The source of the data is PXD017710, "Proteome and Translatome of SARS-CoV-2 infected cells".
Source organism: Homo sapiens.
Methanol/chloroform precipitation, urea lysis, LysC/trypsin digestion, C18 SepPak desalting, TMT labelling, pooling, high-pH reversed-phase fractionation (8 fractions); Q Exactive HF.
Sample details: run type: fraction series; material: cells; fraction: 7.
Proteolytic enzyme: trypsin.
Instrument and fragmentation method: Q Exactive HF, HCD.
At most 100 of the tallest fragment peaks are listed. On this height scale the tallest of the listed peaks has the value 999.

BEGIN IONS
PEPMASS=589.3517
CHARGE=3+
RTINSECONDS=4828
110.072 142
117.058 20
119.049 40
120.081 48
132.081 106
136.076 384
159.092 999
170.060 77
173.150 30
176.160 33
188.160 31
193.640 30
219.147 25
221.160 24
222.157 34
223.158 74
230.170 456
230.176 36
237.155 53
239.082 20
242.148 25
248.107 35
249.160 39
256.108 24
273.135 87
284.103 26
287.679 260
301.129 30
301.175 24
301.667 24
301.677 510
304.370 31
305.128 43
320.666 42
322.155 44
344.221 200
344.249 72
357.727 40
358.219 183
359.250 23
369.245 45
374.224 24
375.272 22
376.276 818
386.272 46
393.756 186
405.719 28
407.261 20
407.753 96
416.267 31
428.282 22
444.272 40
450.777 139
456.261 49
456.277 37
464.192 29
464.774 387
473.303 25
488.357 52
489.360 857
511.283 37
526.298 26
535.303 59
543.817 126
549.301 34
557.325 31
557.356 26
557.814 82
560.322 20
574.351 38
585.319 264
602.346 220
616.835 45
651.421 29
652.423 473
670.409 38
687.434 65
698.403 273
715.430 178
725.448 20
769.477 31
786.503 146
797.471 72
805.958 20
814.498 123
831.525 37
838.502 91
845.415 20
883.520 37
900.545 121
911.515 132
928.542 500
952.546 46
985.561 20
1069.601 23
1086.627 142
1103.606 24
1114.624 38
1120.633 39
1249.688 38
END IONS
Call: [TMT6plex]-RSELVNWYLK[TMT6plex]
How sure: almost certain
Mods: a TMT 6/10/11-plex tag on the N-terminus and a TMT 6/10/11-plex tag on K10; Intensity explained: 73%; Organism: Homo sapiens; Residues the ladder does not order: none
Interpreted peaks: 376.276 [y1], 489.360 [y2], 652.423 [y3], 838.502 [y4], 952.546 [y5], 386.272 [b1], 193.640 [b1^2], 473.303 [b2], 237.155 [b2^2], 602.346 [b3], 301.677 [b3^2], 715.430 [b4], 358.219 [b4^2], 814.498 [b5], 407.753 [b5^2], 928.542 [b6], 464.774 [b6^2], 1114.624 [b7], 557.814 [b7^2], 359.250 [y1-17], 456.277 [b2-17], 585.319 [b3-17], 698.403 [b4-17], 797.471 [b5-17], 911.515 [b6-17], 456.261 [b6-17^2], 549.301 [b7-17^2], 574.351 [a3], 687.434 [a4], 786.503 [a5], 900.545 [a6], 1086.627 [a7], 883.520 [precursor^2], 273.135 [int. NW-28], 301.129 [int. NW], 464.192 [int. NWY], 136.076 [immonium Y], 159.092 [immonium W], 230.170 [tag ion]